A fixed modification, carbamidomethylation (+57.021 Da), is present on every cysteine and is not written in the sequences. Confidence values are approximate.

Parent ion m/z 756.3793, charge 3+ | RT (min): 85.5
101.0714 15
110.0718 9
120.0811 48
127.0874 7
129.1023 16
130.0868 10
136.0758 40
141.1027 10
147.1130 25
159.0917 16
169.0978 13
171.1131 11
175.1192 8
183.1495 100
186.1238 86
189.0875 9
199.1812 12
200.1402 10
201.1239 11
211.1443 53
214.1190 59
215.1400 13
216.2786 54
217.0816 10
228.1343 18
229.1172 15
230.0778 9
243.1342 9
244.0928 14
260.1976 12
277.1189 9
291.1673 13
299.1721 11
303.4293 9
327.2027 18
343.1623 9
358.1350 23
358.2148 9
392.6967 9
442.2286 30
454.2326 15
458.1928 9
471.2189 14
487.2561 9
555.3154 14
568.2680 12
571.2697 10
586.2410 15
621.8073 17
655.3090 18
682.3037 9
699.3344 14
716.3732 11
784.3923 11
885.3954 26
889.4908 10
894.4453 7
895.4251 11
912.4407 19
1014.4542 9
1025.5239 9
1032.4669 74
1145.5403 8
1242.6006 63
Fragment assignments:
- 147.1130: y1+ +K
- 291.1673: y3+ +GS
- 454.2326: y4+ +Y
- 568.2680: y5+ +N
- 655.3090: y6+ +S
- 885.3954: y8+ +ET
- 1032.4669: y9+ +F
- 1145.5403: y10+ +I
- 1242.6006: y11+ +P
- 621.8073: y11++
- 214.1190: b2+ +NV
- 327.2027: b3+ +I
- 442.2286: b4+ +D
- 555.3154: b5+ +I
- 784.3923: b7+ +ND
- 912.4407: b8+ +Q
- 1025.5239: b9+ +I
- 129.1023: y1-H2O+
- 130.0868: y1-NH3+
- 1014.4542: y9-H2O+
- 894.4453: b8-H2O+
- 895.4251: b8-NH3+
- 186.1238: a2+
- 183.1495: internal IP-CO
- 189.0875: internal TS
- 200.1402: internal IN-CO
- 201.1239: internal ID-CO
- 211.1443: internal IP
- 228.1343: internal IN
- 229.1172: internal ID
- 230.0778: internal ND
- 244.0928: internal DQ
- 277.1189: internal FE
- 343.1623: internal DIN
- 358.1350: internal NDQ
- 358.2148: internal PIF
- 471.2189: internal INDQ
- 487.2561: internal PIFE
- 101.0714: imm Q
- 120.0811: imm F
- 136.0758: imm Y
Possible peptides:
  NVIDINDQIPIFETSNYGSK - high
Formula: C100H155N25O35 | Monoisotopic mass: 2266.1117 Da | Explained intensity: 77% | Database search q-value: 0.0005 | Protein match: Cadherin-17 (Cdh17, Q9R100) | Taxon: Mus musculus | Order not fixed by the main ion series: N1-V2, N6-D7, E13-T14, G18-S19

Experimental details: Species in the dataset: Homo sapiens and Mus musculus. Digestion was done with trypsin. The peptide ions were fragmented by HCD.